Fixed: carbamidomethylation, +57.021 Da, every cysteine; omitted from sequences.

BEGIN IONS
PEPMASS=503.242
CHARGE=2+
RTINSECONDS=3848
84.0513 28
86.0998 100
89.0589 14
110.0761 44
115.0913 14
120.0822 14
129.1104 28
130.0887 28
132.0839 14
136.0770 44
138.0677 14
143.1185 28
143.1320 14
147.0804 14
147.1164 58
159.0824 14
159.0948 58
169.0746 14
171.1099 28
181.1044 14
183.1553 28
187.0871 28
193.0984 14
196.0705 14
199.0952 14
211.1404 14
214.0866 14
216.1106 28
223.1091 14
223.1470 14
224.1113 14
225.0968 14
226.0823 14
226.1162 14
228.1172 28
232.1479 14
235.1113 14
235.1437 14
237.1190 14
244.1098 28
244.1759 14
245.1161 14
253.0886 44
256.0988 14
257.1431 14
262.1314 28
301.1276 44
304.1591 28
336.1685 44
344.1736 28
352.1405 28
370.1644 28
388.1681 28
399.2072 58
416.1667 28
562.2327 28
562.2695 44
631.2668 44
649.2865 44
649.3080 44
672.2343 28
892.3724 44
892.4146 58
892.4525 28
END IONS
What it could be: {"LGWSYHDK": "near certain, 99%"}
Modified residues: none; Molecular formula: C47H64N12O13; Intensity explained: 40%; Bonds covered: 7 of 7; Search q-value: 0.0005; Taxon: Helicobacter pylori
Labelled peaks: 147.1164 [y1 +K]; 262.1314 [y2 +D]; 399.2072 [y3 +H]; 562.2695 [y4 +Y]; 649.2865 [y5 +S]; 892.4146 [y7 +GW]; 171.1099 [b2 +LG]; 130.0887 [y1-17]; 245.1161 [y2-17]; 631.2668 [y5-18]; 86.0998 [a1]; 143.1185 [a2]; 388.1681 [SYH internal]; 416.1667 [YHD internal]; 136.0770 [immonium Y]; 159.0948 [immonium W]

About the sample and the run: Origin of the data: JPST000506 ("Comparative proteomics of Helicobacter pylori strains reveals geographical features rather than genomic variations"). Conditions of this sample: organism: Helicobacter pylori. Digestion of the proteins employed trypsin.